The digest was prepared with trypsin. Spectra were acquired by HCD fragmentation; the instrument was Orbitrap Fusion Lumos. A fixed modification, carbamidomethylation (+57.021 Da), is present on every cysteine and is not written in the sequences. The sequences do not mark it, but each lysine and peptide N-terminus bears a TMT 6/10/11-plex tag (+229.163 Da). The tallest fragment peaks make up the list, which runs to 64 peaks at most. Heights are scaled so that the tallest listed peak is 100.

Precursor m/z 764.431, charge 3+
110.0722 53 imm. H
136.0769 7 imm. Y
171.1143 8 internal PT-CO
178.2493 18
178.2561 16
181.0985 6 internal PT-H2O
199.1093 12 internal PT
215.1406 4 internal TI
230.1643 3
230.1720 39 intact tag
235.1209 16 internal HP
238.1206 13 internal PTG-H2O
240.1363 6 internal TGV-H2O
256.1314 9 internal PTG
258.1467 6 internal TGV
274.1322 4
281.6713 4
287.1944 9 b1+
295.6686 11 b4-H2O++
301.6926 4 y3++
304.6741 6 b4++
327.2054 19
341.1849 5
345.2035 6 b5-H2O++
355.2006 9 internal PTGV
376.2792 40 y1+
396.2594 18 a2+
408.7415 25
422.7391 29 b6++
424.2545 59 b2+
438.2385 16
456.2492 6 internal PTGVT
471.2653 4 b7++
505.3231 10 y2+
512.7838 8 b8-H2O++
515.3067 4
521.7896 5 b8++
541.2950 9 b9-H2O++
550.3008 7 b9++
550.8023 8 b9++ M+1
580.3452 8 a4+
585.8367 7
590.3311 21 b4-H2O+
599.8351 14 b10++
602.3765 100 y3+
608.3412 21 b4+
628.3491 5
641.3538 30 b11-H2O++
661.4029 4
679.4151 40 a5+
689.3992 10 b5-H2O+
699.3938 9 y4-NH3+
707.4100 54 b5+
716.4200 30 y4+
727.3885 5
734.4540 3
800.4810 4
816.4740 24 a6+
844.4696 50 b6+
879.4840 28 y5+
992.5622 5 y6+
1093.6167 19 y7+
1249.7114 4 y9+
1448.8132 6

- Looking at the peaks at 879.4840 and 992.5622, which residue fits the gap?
  The gap comes to 113.0782. The residue that fits is leucine or isoleucine (L/I), residue mass 113.0841.

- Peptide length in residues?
  Length: 17 residues.

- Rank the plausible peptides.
  GHPSVHPTGVTIYNPEK
Est. probability: 99%

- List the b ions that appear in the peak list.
  b1, b2, b4, b5, b6, b7, b8, b9 and b10.